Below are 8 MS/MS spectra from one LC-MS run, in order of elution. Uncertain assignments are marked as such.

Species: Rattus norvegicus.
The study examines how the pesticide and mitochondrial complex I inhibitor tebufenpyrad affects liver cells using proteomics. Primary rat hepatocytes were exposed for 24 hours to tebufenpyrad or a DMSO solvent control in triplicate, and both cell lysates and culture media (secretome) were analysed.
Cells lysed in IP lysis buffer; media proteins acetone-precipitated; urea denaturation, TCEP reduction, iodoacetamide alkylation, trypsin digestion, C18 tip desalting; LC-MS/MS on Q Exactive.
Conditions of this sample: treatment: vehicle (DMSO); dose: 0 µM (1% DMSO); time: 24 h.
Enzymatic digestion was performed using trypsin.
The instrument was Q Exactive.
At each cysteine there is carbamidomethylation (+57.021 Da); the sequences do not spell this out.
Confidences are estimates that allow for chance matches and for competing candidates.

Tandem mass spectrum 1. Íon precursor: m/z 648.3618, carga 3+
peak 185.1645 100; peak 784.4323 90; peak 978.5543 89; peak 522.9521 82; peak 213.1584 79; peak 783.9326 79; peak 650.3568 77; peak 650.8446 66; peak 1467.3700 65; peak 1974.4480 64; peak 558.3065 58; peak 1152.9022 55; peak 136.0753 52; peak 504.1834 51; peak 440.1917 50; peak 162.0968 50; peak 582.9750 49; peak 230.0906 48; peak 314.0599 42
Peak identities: 136.0753 (imm(Y)) | 185.1645 (a2) | 213.1584 (b2) | 558.3065 (y9^2) | 650.3568 (y11^2) | 783.9326 (y14^2) | 784.4323 (y14^2 iso1) | 978.5543 (y8)
Proposed peptide: VIYPGLPSHPQHELAKR selected as M+1
Confidence: 90%
Modifications: none | Formula: C89H140N26O23 | Neutral mass: 1942.064 Da (M+1 peak)

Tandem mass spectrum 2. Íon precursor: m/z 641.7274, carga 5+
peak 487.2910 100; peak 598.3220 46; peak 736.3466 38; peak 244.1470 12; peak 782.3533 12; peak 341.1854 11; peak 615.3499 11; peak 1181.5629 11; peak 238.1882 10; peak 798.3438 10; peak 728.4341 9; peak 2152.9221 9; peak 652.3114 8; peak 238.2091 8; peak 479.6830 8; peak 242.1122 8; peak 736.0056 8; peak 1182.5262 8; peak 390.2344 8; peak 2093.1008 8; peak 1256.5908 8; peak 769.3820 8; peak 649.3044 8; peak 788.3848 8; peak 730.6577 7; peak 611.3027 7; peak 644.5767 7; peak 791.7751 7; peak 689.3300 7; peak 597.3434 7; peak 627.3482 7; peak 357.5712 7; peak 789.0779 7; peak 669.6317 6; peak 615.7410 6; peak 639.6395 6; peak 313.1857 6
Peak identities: 242.1122 (int PGS) | 244.1470 (y5^2) | 341.1854 (int PGSV) | 390.2344 (y4) | 479.6830 (b8^2) | 487.2910 (y5) | 597.3434 (y6-18) | 598.3220 (y6-17) | 615.3499 (y6) | 728.4341 (y7) | 736.0056 (b18^3) | 736.3466 (b18^3 iso1) | 1181.5629 (b20^2)
Proposed peptide: ISHSEEDCLSFKVHQFFNVGLIQPGSVK selected as M+2
Confidence: 90%
Modifications: only the fixed ones | Formula: C144H220N38O43S | Neutral mass: 3203.601 Da (M+2 peak)

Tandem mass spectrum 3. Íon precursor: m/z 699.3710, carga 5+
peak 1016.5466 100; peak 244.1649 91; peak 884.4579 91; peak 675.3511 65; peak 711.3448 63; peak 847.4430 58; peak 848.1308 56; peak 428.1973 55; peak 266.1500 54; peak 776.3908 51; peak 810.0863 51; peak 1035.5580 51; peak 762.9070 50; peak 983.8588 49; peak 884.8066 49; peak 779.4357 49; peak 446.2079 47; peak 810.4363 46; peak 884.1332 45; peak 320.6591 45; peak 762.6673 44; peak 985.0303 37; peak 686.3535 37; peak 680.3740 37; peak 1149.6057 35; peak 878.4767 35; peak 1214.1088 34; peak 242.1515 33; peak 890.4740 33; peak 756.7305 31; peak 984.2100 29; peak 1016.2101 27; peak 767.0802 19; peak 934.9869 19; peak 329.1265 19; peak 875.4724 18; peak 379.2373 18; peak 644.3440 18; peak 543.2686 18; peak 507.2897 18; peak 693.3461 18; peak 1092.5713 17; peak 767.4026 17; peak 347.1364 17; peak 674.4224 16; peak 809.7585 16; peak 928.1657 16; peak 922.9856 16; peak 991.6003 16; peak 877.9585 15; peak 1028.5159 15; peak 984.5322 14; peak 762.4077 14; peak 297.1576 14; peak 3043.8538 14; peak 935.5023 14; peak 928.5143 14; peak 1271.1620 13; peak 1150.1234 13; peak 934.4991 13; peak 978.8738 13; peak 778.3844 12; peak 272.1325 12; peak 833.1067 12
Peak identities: 244.1649 (y2) | 266.1500 (int PPA) | 329.1265 (b4-18) | 347.1364 (b4) | 428.1973 (b5-18) | 446.2079 (b5) | 507.2897 (int PPALQ) | 543.2686 (b6) | 680.3740 (y6) | 693.3461 (b8-18) | 711.3448 (b8) | 762.4077 (y7-17) | 779.4357 (y7) | 809.7585 (y21^3) | 810.0863 (y21^3 iso1) | 847.4430 (y22^3) | 877.9585 (y15^2) | 934.4991 (y16^2) | 983.8588 (y26^3) | 985.0303 (y17^2) | 991.6003 (y9) | 1016.2101 (y27^3) | 1016.5466 (y27^3 iso1) | 1035.5580 (y18^2) | 1149.6057 (y20^2) | 1214.1088 (y21^2)
Proposed peptide: MAGSVPPALQLEDLTTLEERHPDLVVEVAHPK selected as M+1
Confidence: 90%
Modifications: none | Formula: C154H251N41O49S | Neutral mass: 3491.819 Da (M+1 peak)

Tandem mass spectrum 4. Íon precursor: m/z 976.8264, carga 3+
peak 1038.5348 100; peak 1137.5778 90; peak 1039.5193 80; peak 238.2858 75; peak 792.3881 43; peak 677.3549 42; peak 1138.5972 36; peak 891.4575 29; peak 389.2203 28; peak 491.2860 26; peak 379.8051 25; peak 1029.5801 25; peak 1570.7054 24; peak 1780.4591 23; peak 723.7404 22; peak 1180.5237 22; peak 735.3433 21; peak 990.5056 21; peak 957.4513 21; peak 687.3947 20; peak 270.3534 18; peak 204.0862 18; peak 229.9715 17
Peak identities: 389.2203 (b3) | 491.2860 (y4) | 677.3549 (y5) | 687.3947 (b6) | 792.3881 (y6) | 891.4575 (y7) | 1029.5801 (b9) | 1038.5348 (y8) | 1137.5778 (y9)
Proposed peptide: IFQQAVKDVGMDESEIVFVDWTKDK selected as M+1
Confidence: 90%
Modifications: none | Formula: C132H203N31O42S | Neutral mass: 2927.457 Da (M+1 peak)

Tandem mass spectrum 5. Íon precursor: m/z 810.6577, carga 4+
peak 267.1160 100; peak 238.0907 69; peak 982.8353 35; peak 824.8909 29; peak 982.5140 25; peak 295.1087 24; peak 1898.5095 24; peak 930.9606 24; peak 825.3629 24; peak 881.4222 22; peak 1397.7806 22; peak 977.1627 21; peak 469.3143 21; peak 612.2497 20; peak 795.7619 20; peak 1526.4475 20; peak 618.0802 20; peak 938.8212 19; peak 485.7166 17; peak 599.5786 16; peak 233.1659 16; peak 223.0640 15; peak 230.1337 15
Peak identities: 267.1160 (a2) | 295.1087 (b2) | 824.8909 (y13^2) | 881.4222 (y14^2) | 930.9606 (y15^2) | 938.8212 (y25^3)
Proposed peptide: YMESDGIKVAGLLVLNYSHDYNHWLATK selected as M+2
Confidence: 60%
Neutral mass: 3238.602 Da (M+2 peak)

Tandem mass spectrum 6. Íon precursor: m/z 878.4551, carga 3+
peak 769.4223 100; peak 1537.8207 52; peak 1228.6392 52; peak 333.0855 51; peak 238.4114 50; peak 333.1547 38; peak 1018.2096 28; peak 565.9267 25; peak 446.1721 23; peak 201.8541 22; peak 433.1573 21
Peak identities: none made
Proposed peptide: not identified
Neutral mass: 2632.343 Da

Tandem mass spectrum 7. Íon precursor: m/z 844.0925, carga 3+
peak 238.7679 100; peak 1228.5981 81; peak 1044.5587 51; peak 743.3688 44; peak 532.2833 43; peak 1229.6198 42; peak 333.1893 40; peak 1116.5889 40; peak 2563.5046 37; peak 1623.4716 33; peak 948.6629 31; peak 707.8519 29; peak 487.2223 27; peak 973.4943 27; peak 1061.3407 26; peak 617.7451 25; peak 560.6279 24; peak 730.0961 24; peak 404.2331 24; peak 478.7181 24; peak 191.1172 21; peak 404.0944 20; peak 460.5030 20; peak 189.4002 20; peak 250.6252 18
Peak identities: 333.1893 (y2) | 404.2331 (y3) | 532.2833 (y4) | 707.8519 (b13^2) | 743.3688 (b14^2) | 973.4943 (y8) | 1044.5587 (y9) | 1228.5981 (b12) | 1229.6198 (y22^2)
Proposed peptide: AAPGDRTMLDSLWAAAQELQAWK selected as M+1
Confidence: 90%
Modifications: none | Formula: C112H173N31O34S | Neutral mass: 2529.256 Da (M+1 peak)

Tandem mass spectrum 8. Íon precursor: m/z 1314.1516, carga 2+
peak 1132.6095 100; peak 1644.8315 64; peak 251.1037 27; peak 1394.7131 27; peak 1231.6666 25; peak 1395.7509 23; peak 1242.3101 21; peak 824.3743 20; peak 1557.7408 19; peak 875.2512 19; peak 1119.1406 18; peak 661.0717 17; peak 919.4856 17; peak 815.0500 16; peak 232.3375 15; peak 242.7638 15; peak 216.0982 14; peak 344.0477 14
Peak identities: 216.0982 (int SQ) | 251.1037 (int SY) | 919.4856 (y8) | 1132.6095 (y10) | 1231.6666 (y11) | 1644.8315 (y14)
Proposed peptide: VASYFDWISYYVGRPLVSQYNV selected as M+1
Confidence: 60%
Neutral mass: 2626.289 Da (M+1 peak)